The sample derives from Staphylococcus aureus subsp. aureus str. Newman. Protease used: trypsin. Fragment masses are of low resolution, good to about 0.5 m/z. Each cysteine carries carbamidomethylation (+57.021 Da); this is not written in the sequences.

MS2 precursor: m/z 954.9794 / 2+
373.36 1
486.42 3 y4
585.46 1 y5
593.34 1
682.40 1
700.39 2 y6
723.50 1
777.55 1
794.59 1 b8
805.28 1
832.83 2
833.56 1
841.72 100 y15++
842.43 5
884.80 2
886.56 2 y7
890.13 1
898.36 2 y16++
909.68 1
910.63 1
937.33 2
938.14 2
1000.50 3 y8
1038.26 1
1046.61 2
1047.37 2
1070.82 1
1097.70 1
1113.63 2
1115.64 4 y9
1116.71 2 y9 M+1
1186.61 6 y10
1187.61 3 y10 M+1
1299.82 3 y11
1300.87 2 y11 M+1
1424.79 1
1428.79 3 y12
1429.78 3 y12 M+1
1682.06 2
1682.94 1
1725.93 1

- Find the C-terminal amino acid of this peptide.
  Arginine (R)

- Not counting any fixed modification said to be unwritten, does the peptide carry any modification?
  Yes, it is modified: a heavy SILAC label on R17.

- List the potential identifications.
  NLPGVEIADNWDVLGMR[Label:13C(6)15N(4)]
Match probability: 99%
Alternative assignments: nothing close

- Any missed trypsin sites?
  Missed cleavages: none.

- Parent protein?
  Acyl-CoA dehydrogenase-related protein (NWMN_2186, A0A0H3KA00), residues 120 to 136.

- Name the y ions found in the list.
  y4, y5, y6, y7, y8, y9, y10, y11, y12, y15 and y16.

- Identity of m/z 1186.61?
  m/z 1186.61, ion y10, the last 10 residues (ADNWDVLGMR), charge 1+.